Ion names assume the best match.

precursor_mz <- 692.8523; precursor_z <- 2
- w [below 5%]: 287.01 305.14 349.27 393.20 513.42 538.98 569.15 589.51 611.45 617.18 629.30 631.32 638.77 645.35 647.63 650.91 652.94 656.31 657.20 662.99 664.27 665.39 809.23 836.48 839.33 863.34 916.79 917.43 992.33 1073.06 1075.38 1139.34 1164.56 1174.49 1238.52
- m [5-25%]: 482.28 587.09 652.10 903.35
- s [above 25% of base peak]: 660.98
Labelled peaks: [(482.28, "b(4)"), (903.35, "y(7)"), (863.34, "b(7)"), (992.33, "b(8)"), (645.35, "b(5)"), (393.20, "y(3)"), (1238.52, "b(10)"), (1139.34, "b(9)"), (349.27, "b(3)-H2O")]
Proposed peptide: RPLDYFAEM[Oxidation]VK
Certainty: very strong
Other candidates: none close
Mods: oxidation on M9; Molecular formula: C63H97N15O18S; Theoretical neutral mass: 1383.6857 Da; Precursor error: +3.2 ppm; Intensity explained: 19%; Backbone bonds with an ion: 6 of 10; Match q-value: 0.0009; Species: Saccharomyces cerevisiae; Residues the ladder does not order: R1-D4, F6-A7

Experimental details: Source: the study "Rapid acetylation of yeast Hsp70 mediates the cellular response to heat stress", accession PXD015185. The sample under study is from Saccharomyces cerevisiae. His6-Ssa1 affinity purification; SDS-PAGE gel plug, reduction, alkylation, trypsin digestion; C8 trap and C18 nano-LC 90 min gradient; Q Exactive Orbitrap data-dependent HCD MS/MS; MaxQuant LFQ. The protein sample was treated with trypsin for digestion. Fragment m/z values are accurate only to about 0.5.